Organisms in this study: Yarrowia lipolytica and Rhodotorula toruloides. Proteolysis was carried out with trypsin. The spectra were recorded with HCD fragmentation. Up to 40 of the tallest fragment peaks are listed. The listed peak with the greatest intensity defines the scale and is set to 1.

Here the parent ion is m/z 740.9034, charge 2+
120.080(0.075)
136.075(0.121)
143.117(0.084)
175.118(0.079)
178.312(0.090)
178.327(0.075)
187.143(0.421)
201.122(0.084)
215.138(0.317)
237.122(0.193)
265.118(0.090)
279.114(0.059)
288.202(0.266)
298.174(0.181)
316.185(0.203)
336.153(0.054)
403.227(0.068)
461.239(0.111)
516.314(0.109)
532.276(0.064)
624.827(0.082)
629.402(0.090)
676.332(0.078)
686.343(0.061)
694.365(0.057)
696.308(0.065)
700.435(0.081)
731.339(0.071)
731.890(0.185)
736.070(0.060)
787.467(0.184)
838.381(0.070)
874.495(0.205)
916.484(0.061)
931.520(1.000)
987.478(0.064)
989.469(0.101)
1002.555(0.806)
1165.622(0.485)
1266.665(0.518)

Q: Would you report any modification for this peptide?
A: No.

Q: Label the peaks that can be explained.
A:
175.118 → y1
288.202 → y2
403.227 → y3
516.314 → y4
629.402 → y5
700.435 → y6
787.467 → y7
874.495 → y8
931.520 → y9
1002.555 → y10
1165.622 → y11
1266.665 → y12
215.138 → b2
316.185 → b3
624.827 → y12-H2O++
298.174 → b3-H2O
461.239 → b4-H2O
532.276 → b5-H2O
676.332 → b7-H2O
187.143 → a2
731.890 → parent-H2O++
237.122 → int TY-CO
265.118 → int TY
336.153 → int TYA
136.075 → imm Y

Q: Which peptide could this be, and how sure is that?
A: TLTYAGSSAILDLR
Match probability: 99%
Other candidates: -

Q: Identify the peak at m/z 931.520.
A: What appears at m/z 931.520 is y9, namely the last 9 residues (GSSAILDLR), charge 1+.

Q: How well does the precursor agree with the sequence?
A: The m/z should be 740.9039 in theory, so the error is -0.7 ppm.

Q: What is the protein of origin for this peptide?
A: histidine kinase (FGENESH: predicted gene_5.592, A0A0K3CJ16, Rhodotorula toruloides), residues 508 to 521.

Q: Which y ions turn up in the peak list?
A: y1, y2, y3, y4, y5, y6, y7, y8, y9, y10, y11 and y12.